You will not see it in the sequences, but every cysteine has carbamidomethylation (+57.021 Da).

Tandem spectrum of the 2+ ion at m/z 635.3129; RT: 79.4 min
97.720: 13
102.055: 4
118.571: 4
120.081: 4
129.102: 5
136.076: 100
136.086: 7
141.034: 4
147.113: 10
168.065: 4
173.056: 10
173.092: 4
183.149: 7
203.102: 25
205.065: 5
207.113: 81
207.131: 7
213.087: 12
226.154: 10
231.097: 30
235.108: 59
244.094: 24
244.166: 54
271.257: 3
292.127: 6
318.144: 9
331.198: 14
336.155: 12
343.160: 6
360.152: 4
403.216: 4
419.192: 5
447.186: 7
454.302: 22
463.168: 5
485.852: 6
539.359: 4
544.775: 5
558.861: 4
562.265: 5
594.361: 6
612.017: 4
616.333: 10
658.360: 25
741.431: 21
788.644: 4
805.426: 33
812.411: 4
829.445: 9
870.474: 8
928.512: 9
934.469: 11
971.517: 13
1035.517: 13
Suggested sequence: YATEFGM(+15.99)PLPK - 0.99
Elemental formula: C59H88N12O17S
Error: +0.1 ppm
Intensity explained: 77%
Bond coverage: 7 of 10
Neutral mass: 1268.611 Da
Order not fixed by the main ion series: Y1-A2, G6-M7, P8-L9
Ions assigned:
ion	m/z
y1+	147.113
y2+	244.166
y4+	454.302
y6+	658.360
y7+	805.426
y7++	403.216
y8+	934.469
y9+	1035.517
b2+	235.108
b3+	336.155
y1-H2O+	129.102
y2-H2O+	226.154
y6-CH4SO+	594.361
y7-CH4SO+	741.431
y8-CH4SO+	870.474
y9-CH4SO+	971.517
y10-H2O++	544.775
b3-H2O+	318.144
b4-H2O+	447.186
a2+	207.113
int(AT)	173.092
int(TE-CO)	203.102
int(GM(+15.99))	205.065
int(TE-H2O)	213.087
int(TE)	231.097
immonium E	102.055
immonium F	120.081
immonium Y	136.076

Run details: Species: Chlamydomonas reinhardtii. Proteins were cut into peptides with trypsin. The measurements were made on Q Exactive.